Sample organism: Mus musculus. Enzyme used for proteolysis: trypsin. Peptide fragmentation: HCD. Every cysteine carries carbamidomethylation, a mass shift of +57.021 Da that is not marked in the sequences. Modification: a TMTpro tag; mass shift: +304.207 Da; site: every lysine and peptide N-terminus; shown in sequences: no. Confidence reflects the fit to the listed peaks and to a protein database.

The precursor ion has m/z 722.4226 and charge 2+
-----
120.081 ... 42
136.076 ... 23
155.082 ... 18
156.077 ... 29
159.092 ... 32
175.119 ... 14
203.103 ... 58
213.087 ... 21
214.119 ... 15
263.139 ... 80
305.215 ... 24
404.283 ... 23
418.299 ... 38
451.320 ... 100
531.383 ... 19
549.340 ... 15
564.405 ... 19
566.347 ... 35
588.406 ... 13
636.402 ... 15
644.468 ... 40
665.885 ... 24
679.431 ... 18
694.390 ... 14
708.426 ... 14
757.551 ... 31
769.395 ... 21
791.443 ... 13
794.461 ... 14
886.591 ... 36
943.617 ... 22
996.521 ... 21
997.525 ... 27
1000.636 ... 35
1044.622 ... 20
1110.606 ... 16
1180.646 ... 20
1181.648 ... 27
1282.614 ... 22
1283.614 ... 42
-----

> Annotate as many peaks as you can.
203.10: y2
418.30: b1
531.38: b2
644.47: b3
757.55: b4
886.59: b5
943.62: b6
1000.64: b7
305.22: tag ion

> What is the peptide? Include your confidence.
LLLLEGGPGSPS
ID confidence: confident

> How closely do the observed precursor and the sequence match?
The calculated m/z equals 722.4225; accordingly, the error equals +0.1 ppm.

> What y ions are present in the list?
y2.

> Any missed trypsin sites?
No, none.